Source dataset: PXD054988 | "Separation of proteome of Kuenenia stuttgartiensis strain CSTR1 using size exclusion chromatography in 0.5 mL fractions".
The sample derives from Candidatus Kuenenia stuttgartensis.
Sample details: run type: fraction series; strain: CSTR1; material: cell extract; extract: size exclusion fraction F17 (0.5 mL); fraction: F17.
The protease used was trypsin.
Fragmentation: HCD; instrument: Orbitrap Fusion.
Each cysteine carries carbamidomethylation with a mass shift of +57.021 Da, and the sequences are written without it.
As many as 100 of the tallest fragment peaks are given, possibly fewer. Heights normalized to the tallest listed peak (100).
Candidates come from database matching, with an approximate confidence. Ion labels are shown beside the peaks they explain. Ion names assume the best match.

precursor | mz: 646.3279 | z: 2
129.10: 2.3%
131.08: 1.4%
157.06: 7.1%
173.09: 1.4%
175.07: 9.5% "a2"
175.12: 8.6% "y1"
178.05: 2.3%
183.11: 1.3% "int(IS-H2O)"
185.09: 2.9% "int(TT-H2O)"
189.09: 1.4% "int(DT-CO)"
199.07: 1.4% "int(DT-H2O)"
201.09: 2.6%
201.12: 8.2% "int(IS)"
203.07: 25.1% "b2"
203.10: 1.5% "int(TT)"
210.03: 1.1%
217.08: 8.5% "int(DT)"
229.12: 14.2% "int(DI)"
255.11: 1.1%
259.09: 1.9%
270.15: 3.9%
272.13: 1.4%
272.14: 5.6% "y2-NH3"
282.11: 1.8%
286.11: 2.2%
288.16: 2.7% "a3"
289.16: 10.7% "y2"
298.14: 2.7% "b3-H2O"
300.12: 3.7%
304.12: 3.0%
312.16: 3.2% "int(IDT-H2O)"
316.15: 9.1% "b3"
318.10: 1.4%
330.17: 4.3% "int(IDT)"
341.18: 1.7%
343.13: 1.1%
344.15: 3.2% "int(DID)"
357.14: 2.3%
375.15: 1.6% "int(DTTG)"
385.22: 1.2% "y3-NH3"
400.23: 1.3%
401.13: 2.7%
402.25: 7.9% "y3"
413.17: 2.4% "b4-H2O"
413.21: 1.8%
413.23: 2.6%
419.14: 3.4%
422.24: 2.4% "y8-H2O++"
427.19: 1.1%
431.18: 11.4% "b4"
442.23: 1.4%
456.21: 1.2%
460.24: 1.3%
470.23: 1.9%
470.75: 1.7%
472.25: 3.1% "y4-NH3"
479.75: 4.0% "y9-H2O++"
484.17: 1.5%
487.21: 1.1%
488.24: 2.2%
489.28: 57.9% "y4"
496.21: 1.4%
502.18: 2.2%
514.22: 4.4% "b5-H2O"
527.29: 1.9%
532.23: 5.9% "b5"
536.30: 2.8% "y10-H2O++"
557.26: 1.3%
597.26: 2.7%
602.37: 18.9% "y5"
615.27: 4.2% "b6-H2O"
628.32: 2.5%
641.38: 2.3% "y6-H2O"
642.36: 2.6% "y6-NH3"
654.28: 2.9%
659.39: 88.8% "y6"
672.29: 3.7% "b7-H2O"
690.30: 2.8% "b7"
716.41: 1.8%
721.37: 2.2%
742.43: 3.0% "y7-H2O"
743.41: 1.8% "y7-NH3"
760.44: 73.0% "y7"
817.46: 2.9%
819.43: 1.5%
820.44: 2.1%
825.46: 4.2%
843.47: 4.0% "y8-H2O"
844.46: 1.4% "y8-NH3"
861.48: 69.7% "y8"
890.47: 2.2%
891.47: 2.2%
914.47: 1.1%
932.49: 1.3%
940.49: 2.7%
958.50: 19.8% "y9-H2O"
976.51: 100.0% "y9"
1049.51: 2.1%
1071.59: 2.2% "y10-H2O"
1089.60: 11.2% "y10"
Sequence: SDIDTTGISINR
Match confidence: 99%
Modified residues: none
Molecular formula: C52H90N16O22
Theoretical neutral mass: 1290.6416 Da
Mass error: -0.2 ppm
Intensity explained: 85%
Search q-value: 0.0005
Protein match: Glutamate--tRNA ligase (gltX, Q1PYI5)
Residues: 316-327
Organism: Kuenenia stuttgartiensis
Observed mass: 1290.641 Da
Stretches of unproven order: S1-D2